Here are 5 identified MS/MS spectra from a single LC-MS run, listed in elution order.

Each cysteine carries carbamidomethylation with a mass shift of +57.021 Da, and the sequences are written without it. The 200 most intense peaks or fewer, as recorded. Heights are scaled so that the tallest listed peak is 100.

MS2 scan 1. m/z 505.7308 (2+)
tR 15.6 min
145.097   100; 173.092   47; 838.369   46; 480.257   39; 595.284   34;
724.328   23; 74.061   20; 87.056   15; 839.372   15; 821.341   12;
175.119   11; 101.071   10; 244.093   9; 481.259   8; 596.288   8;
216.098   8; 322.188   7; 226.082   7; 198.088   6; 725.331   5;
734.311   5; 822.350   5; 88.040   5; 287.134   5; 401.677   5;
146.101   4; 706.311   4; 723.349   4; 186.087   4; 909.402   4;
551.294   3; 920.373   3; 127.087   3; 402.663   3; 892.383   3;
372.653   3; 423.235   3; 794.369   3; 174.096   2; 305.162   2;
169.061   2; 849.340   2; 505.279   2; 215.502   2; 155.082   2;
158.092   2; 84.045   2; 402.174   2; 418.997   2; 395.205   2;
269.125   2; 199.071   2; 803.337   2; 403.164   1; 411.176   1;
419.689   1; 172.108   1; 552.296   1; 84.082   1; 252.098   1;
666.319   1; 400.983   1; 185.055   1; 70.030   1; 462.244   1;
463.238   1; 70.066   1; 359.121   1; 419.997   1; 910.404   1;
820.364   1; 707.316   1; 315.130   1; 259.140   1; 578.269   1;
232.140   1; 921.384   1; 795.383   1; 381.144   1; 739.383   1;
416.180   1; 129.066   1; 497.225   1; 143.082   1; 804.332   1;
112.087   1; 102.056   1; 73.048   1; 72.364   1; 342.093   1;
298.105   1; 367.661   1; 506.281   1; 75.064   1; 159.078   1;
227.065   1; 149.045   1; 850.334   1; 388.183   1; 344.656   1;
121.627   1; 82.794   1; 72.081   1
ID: TANEDGTFR
Certainty: 0.99
Monoisotopic mass: 1009.4465 Da | Organism: Frankia alni
Explained peaks:
* 74.061 = a1
* 75.064 = a1 isotope
* 84.045 = imm. E-H2O
* 87.056 = imm. N
* 88.040 = imm. D
* 102.056 = imm. E
* 112.087 = imm. R-NH3
* 145.097 = a2
* 146.101 = a2 isotope
* 155.082 = b2-H2O
* 158.092 = y1-NH3
* 159.078 = int. GT
* 173.092 = b2
* 174.096 = b2 isotope
* 175.119 = y1
* 186.087 = int. AN
* 216.098 = int. NE-CO
* 226.082 = int. NE-H2O
* 244.093 = int. NE
* 259.140 = a3
* 269.125 = b3-H2O
* 287.134 = b3
* 305.162 = y2-NH3
* 315.130 = int. ANE
* 322.188 = y2
* 359.121 = int. NED
* 388.183 = a4
* 411.176 = y7-NH3²⁺
* 416.180 = b4
* 419.689 = y7²⁺
* 423.235 = y3
* 462.244 = y4-H2O
* 480.257 = y4
* 481.259 = y4 isotope
* 595.284 = y5
* 596.288 = y5 isotope
* 706.311 = y6-H2O
* 707.316 = y6-H2O isotope
* 724.328 = y6
* 725.331 = y6 isotope
* 820.364 = y7-H2O
* 821.341 = y7-NH3
* 822.350 = y7-NH3 isotope
* 838.369 = y7
* 839.372 = y7 isotope
* 892.383 = y8-NH3
* 909.402 = y8
* 910.404 = y8 isotope

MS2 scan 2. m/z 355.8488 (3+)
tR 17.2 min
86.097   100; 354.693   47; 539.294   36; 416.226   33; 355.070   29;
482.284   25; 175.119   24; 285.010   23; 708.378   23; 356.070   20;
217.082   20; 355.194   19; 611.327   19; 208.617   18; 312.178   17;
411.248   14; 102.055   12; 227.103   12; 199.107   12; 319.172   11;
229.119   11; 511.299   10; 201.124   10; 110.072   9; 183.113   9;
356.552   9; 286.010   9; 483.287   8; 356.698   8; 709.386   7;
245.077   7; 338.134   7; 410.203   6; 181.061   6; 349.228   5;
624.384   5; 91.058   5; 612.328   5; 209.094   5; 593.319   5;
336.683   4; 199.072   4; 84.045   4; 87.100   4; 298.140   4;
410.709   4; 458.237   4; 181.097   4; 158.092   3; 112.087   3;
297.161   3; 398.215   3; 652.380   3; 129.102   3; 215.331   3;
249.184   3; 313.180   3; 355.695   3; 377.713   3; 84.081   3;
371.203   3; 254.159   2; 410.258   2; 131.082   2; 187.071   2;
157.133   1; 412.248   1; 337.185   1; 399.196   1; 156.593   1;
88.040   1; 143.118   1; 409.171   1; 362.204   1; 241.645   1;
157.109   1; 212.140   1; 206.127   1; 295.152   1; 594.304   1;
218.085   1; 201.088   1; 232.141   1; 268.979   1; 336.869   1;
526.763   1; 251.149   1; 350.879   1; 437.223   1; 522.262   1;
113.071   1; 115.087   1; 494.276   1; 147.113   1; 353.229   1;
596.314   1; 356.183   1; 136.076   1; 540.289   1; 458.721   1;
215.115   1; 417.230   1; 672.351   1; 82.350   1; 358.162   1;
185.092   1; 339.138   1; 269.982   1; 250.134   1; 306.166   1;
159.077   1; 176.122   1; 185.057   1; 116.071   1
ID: LDEPEAVHR
Certainty: 0.99
Monoisotopic mass: 1064.5251 Da | Organism: Frankia alni
Explained peaks:
* 84.045 = imm. E-H2O
* 86.097 = imm. L/I
* 87.100 = imm. L/I isotope
* 88.040 = imm. D
* 102.055 = imm. E
* 110.072 = imm. H
* 112.087 = imm. R-NH3
* 156.593 = y2²⁺
* 157.109 = y1-H2O
* 158.092 = y1-NH3
* 175.119 = y1
* 176.122 = y1 isotope
* 199.107 = int. EP-CO
* 201.088 = int. EA
* 201.124 = a2
* 206.127 = y3²⁺
* 209.094 = int. EP-H2O
* 217.082 = int. DE-CO
* 218.085 = int. DE-CO isotope
* 227.103 = int. EP
* 229.119 = b2
* 241.645 = y4²⁺
* 245.077 = int. DE
* 295.152 = y2-NH3
* 297.161 = y5-H2O²⁺
* 298.140 = int. PEA
* 306.166 = y5²⁺
* 312.178 = y2
* 313.180 = y2 isotope
* 358.162 = b3
* 411.248 = y3
* 412.248 = y3 isotope
* 482.284 = y4
* 483.287 = y4 isotope
* 593.319 = y5-H2O
* 594.304 = y5-NH3
* 611.327 = y5
* 612.328 = y5 isotope
* 708.378 = y6
* 709.386 = y6 isotope
Likely also present: RPVGELPSGR (3+, m/z 356.54): y2 232.141, y3 319.172, b3 353.229, y4 416.226, b5 539.294, b6 652.380

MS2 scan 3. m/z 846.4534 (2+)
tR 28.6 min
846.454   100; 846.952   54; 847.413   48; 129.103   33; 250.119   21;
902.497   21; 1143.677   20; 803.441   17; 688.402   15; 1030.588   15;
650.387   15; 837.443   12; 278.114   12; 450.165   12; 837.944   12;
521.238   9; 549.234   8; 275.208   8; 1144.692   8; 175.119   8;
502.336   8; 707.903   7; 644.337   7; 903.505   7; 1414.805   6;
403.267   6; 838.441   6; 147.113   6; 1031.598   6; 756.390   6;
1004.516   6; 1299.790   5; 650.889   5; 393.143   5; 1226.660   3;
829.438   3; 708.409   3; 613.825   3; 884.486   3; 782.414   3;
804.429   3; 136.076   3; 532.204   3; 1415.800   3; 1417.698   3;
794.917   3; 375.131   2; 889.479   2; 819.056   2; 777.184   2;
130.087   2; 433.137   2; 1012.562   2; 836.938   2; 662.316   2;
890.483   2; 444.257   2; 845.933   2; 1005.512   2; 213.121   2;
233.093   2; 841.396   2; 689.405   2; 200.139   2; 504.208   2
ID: NYDGVLKVDGEVGAKK
Certainty: 0.99
Monoisotopic mass: 1690.8890 Da | Organism: Frankia alni
Explained peaks:
* 129.103 = y1-H2O
* 130.087 = y1-NH3
* 136.076 = imm. Y
* 147.113 = y1
* 200.139 = int. AK
* 250.119 = a2
* 275.208 = y2
* 278.114 = b2
* 375.131 = b3-H2O
* 393.143 = b3
* 403.267 = y4
* 433.137 = b4-NH3
* 450.165 = b4
* 502.336 = y5
* 521.238 = a5
* 532.204 = b5-NH3
* 549.234 = b5
* 650.387 = y13²⁺
* 650.889 = y13²⁺ isotope
* 662.316 = b6
* 688.402 = y7
* 689.405 = y7 isotope
* 707.903 = y14²⁺
* 708.409 = y14²⁺ isotope
* 837.443 = prec-H2O²⁺
* 837.944 = prec-H2O²⁺ isotope
* 838.441 = prec-H2O²⁺ 2nd isotope
* 846.454 = prec²⁺
* 846.952 = prec²⁺ isotope
* 884.486 = y9-H2O
* 889.479 = b8
* 890.483 = b8 isotope
* 902.497 = y9
* 903.505 = y9 isotope
* 1004.516 = b9
* 1005.512 = b9 isotope
* 1030.588 = y10
* 1031.598 = y10 isotope
* 1143.677 = y11
* 1414.805 = y14
* 1415.800 = y14 isotope
* 1417.698 = b14

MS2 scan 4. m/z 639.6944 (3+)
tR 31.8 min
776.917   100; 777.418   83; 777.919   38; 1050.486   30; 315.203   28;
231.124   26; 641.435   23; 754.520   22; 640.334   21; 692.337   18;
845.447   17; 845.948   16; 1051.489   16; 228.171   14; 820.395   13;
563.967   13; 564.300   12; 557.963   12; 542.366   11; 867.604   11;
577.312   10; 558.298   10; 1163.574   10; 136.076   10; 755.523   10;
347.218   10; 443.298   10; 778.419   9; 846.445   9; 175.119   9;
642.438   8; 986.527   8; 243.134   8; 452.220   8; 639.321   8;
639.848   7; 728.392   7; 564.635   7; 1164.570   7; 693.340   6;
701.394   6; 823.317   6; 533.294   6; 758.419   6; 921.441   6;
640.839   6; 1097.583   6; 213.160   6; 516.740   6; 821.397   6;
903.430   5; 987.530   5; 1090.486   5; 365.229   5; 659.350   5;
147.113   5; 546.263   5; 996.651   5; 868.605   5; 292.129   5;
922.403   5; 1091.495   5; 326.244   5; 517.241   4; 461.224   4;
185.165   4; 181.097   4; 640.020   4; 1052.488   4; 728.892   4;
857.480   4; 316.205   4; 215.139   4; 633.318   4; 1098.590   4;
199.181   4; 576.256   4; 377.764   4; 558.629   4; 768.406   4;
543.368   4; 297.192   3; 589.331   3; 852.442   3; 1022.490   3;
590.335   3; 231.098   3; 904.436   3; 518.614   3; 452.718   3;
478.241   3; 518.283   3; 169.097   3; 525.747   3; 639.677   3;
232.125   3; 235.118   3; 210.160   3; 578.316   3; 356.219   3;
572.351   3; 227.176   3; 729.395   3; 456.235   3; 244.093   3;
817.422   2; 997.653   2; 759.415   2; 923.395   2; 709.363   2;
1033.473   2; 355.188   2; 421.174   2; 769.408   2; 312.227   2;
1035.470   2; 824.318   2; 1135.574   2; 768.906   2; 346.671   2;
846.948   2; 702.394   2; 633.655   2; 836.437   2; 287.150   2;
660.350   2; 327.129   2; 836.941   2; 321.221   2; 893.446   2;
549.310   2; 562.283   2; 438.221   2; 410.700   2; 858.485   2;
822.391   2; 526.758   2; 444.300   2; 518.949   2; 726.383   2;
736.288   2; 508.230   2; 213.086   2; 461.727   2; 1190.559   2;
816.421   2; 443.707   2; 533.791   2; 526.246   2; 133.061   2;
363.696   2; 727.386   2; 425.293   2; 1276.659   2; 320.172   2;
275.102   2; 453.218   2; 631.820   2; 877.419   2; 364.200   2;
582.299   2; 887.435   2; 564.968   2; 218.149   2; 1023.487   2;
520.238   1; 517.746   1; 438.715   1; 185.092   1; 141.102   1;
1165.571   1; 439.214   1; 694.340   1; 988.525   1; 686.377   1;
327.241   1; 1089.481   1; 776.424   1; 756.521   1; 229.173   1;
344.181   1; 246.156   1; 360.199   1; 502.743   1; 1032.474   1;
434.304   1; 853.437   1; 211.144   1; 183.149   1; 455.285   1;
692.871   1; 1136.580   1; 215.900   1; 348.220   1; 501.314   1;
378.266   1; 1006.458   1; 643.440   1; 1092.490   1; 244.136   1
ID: YRSAVDQTEIIVVKPAK
Certainty: 0.90
Monoisotopic mass: 1916.0731 Da | Organism: Frankia alni
Explained peaks:
* 136.076 = imm. Y
* 147.113 = y1
* 218.149 = y2
* 297.192 = y3-H2O
* 312.227 = int. IVV
* 315.203 = y3
* 316.205 = y3 isotope
* 320.172 = b2
* 321.221 = y6²⁺
* 326.244 = int. IIV
* 327.241 = int. VVK
* 344.181 = int. TEI
* 346.671 = b6²⁺
* 356.219 = int. EII
* 377.764 = y7²⁺
* 378.266 = y7²⁺ isotope
* 410.700 = b7²⁺
* 434.304 = y8²⁺
* 443.298 = y4
* 444.300 = y4 isotope
* 452.220 = b8-H2O²⁺
* 452.718 = b8-H2O²⁺ isotope
* 453.218 = b8-H2O²⁺ 2nd isotope
* 455.285 = int. EIIV
* 461.224 = b8²⁺
* 461.727 = b8²⁺ isotope
* 478.241 = b4
* 516.740 = b9-H2O²⁺
* 517.241 = b9-H2O²⁺ isotope
* 517.746 = b9-H2O²⁺ 2nd isotope
* 525.747 = b9²⁺
* 526.246 = b9²⁺ isotope
* 542.366 = y5
* 543.368 = y5 isotope
* 577.312 = b5
* 578.316 = b5 isotope
* 641.435 = y6
* 642.438 = y6 isotope
* 643.440 = y6 2nd isotope
* 692.337 = b6
* 693.340 = b6 isotope
* 694.340 = b6 2nd isotope
* 754.520 = y7
* 755.523 = y7 isotope
* 756.521 = y7 2nd isotope
* 820.395 = b7
* 821.397 = b7 isotope
* 867.604 = y8
* 868.605 = y8 isotope
* 893.446 = a8
* 903.430 = b8-H2O
* 904.436 = b8-H2O isotope
* 921.441 = b8
* 996.651 = y9
* 997.653 = y9 isotope
* 1022.490 = a9
* 1023.487 = a9 isotope
* 1032.474 = b9-H2O
* 1050.486 = b9
* 1051.489 = b9 isotope
* 1052.488 = b9 2nd isotope
* 1135.574 = a10
* 1136.580 = a10 isotope
* 1163.574 = b10
* 1164.570 = b10 isotope
* 1165.571 = b10 2nd isotope
* 1276.659 = b11

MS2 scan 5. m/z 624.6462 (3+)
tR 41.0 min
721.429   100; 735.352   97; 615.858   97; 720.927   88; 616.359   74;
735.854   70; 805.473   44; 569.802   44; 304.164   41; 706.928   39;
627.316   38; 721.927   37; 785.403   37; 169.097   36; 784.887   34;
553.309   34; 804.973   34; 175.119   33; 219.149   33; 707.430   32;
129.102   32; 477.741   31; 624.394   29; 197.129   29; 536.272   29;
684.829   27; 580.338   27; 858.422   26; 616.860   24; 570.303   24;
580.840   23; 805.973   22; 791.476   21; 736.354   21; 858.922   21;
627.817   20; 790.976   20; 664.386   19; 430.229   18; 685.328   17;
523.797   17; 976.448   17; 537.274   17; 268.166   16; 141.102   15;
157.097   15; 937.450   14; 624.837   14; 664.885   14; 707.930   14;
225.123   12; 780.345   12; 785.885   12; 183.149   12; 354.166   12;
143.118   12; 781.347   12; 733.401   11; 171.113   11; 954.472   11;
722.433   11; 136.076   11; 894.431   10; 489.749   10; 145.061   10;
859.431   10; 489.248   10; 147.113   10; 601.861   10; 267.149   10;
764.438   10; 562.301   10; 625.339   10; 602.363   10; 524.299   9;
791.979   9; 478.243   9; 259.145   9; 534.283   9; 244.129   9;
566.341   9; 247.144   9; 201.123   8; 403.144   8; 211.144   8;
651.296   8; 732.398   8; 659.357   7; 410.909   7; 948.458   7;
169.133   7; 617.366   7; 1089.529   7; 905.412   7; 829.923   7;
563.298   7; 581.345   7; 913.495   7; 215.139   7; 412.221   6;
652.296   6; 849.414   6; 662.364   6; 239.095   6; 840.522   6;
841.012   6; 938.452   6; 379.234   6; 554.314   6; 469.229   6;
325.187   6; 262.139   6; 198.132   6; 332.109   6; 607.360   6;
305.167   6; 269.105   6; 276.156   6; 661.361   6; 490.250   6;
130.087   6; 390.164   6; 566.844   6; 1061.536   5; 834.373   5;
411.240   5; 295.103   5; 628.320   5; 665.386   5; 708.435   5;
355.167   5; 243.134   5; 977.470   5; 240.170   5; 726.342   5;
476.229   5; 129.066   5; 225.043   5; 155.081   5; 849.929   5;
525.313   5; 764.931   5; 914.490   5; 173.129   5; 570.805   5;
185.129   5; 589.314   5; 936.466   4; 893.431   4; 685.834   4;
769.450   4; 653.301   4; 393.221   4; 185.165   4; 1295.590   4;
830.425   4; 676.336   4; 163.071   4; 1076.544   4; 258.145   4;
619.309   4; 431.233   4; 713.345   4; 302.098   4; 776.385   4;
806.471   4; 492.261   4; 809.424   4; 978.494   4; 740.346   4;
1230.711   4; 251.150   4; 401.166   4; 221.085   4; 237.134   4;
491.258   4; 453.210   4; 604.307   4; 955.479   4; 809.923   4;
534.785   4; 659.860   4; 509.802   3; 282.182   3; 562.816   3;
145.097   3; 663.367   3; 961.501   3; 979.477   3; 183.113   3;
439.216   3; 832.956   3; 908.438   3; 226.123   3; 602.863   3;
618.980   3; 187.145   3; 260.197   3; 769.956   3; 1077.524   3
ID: GVFVTDDALPGAGPERDR
Certainty: 0.99
Monoisotopic mass: 1870.9173 Da | Organism: Frankia alni
Explained peaks:
* 129.102 = a2
* 157.097 = b2
* 175.119 = y1
* 268.166 = int. LPG
* 282.182 = int. ALP
* 302.098 = int. DDA
* 304.164 = b3
* 305.167 = b3 isotope
* 332.109 = int. TDD
* 403.144 = int. TDDA
* 469.229 = y9-NH3²⁺
* 477.741 = y9²⁺
* 478.243 = y9²⁺ isotope
* 534.283 = y10²⁺
* 534.785 = y10²⁺ isotope
* 569.802 = y11²⁺
* 570.303 = y11²⁺ isotope
* 570.805 = y11²⁺ 2nd isotope
* 627.316 = y12²⁺
* 627.817 = y12²⁺ isotope
* 628.320 = y12²⁺ 2nd isotope
* 684.829 = y13²⁺
* 685.328 = y13²⁺ isotope
* 685.834 = y13²⁺ 2nd isotope
* 726.342 = y14-H2O²⁺
* 735.352 = y14²⁺
* 735.854 = y14²⁺ isotope
* 736.354 = y14²⁺ 2nd isotope
* 784.887 = y15²⁺
* 849.414 = b17²⁺
* 858.422 = y16²⁺
* 858.922 = y16²⁺ isotope
* 859.431 = y16²⁺ 2nd isotope
* 936.466 = y9-H2O
* 937.450 = y9-NH3
* 938.452 = y9-NH3 isotope
* 954.472 = y9
* 955.479 = y9 isotope

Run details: organism=Frankia alni ACN14a. Sample conditions: strain: ACN14a. Protease: trypsin. Spectra from Q Exactive.